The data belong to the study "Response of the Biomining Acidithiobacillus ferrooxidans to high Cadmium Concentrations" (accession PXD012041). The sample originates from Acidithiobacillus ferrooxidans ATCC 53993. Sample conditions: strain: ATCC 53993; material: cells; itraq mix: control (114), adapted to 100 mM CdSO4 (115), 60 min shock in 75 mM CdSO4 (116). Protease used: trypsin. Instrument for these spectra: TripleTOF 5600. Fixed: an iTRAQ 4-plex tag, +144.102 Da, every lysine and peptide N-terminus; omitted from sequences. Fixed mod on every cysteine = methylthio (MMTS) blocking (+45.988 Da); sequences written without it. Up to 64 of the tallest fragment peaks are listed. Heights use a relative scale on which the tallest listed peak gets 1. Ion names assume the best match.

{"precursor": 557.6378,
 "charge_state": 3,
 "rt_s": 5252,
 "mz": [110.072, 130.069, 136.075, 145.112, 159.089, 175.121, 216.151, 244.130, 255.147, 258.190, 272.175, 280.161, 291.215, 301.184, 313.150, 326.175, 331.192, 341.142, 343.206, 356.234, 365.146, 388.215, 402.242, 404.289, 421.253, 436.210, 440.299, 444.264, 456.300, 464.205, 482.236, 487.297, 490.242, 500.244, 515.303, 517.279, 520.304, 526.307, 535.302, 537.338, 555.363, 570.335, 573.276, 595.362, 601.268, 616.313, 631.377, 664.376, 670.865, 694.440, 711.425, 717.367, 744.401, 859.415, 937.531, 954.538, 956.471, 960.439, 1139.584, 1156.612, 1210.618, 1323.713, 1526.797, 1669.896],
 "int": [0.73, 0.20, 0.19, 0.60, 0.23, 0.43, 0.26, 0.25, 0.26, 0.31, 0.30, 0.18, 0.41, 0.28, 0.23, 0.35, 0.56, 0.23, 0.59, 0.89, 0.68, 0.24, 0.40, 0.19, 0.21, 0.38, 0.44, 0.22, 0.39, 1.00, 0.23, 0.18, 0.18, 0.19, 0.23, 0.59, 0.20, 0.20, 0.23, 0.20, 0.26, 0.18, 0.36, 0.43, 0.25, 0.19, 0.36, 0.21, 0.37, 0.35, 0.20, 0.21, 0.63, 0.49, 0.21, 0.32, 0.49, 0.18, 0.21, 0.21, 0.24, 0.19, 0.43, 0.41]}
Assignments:
m/z 175.121: y1
m/z 343.206: y3
m/z 456.300: y4
m/z 356.234: y6++
m/z 954.538: y8
m/z 1156.612: y10
m/z 670.865: y12++
m/z 331.192: b1
m/z 444.264: b2
m/z 515.303: b3
m/z 717.367: b5
m/z 960.439: b7
m/z 595.362: y5-NH3
m/z 694.440: y6-NH3
m/z 937.531: y8-NH3
m/z 1139.584: y10-NH3
m/z 1210.618: y11-NH3
m/z 1323.713: y12-NH3
m/z 159.089: W immonium
Putative peptide: WLASDQDVRLPAR
Assignment confidence: 99%
PTMs: only the fixed ones; Molecular formula: C71[13C]3H119N22[15N]O21; Share of listed intensity explained: 30%; Bond coverage: 8 of 12; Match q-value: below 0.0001; Source protein: Pyridine nucleotide-disulfide oxidoreductase (DN052_12750, A0A2W1KCZ1); Protein positions: 710-722; Measured neutral mass: 1669.892 Da; Order not fixed by the main ion series: S4-D5, Q6-D7, V8-R9, P11-A12